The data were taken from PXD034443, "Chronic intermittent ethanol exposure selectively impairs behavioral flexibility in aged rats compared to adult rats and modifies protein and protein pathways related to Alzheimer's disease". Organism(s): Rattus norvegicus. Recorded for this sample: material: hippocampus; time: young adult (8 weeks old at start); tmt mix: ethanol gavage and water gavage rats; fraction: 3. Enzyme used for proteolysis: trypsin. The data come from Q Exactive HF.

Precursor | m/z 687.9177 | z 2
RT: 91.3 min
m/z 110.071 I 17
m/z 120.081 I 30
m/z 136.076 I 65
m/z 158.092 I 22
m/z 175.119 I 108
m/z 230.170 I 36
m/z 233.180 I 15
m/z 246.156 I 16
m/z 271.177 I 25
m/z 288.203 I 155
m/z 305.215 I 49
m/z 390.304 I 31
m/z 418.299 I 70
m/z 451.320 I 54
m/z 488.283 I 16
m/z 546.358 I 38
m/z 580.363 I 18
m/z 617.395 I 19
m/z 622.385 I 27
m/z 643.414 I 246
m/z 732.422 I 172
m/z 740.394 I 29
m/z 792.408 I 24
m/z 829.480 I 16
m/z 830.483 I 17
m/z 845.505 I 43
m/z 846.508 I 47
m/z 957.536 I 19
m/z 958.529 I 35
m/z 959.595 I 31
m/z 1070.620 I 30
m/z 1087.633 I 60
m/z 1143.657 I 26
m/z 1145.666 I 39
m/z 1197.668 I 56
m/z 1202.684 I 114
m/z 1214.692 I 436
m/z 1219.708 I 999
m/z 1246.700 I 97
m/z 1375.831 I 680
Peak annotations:
| m/z | ion |
|---|---|
| 175.119 | y1 |
| 288.203 | y2 |
| 643.414 | y5 |
| 829.480 | y7 |
| 957.536 | y8 |
| 418.299 | b1 |
| 546.358 | b2 |
| 617.395 | b3 |
| 732.422 | b4 |
| 845.505 | b5 |
| 1087.633 | b7 |
| 158.092 | y1-NH3 |
| 271.177 | y2-NH3 |
| 390.304 | a1 |
| 305.215 | whole tag |
Best candidate: [+304.2071]-LQADLLELR
Confidence in the match: almost certain
Runners-up: none
Monoisotopic mass: 1373.8203 Da
Precursor error: +0.4 ppm
Intensity explained: 27%
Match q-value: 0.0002
Organism: Rattus norvegicus